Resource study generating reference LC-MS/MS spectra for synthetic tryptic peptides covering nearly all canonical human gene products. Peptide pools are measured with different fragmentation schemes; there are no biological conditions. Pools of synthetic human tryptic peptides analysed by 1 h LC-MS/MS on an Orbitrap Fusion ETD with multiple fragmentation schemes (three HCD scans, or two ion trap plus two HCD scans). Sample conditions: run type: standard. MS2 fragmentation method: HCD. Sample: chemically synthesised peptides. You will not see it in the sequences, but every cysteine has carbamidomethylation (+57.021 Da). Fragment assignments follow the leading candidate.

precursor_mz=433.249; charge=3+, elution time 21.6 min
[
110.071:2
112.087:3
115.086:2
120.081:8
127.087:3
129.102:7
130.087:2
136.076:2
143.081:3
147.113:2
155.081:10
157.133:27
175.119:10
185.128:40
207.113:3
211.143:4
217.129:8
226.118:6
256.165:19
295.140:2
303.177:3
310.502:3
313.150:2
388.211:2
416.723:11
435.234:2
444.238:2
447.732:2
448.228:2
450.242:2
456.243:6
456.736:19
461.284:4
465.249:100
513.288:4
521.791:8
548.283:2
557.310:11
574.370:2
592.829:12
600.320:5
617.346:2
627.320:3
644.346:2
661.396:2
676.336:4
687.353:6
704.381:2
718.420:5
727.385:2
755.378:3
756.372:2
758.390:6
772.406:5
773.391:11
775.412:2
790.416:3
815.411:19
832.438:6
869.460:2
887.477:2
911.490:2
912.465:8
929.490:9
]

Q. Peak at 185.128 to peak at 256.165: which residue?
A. Between the peaks lies a gap of 71.037, matching alanine (A), for which the residue mass is 71.037.

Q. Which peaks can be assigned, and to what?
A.
175.119  y1
303.177  y2
617.346  y5
704.381  y6
775.412  y7
388.211  y7²⁺
832.438  y8
416.723  y8²⁺
929.490  y9
465.249  y9²⁺
521.791  y10²⁺
557.310  y11²⁺
592.829  y12²⁺
185.128  b2
256.165  b3
513.288  y4-NH3
600.320  y5-NH3
687.353  y6-NH3
758.390  y7-NH3
815.411  y8-NH3
912.465  y9-NH3
456.243  y9-H2O²⁺
456.736  y9-NH3²⁺
157.133  a2
115.086  internal AA-CO
127.087  internal PG-CO
143.081  internal AA
155.081  internal PG
211.143  internal LP
226.118  internal PGA
313.150  internal PGAS
112.087  imm. R-NH3

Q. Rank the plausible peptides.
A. IAALPGASSARQR
Confidence in the match: very high, 99%
Alternatives: none found

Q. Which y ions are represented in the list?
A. y1, y2, y5, y6, y7, y8, y9, y10, y11 and y12.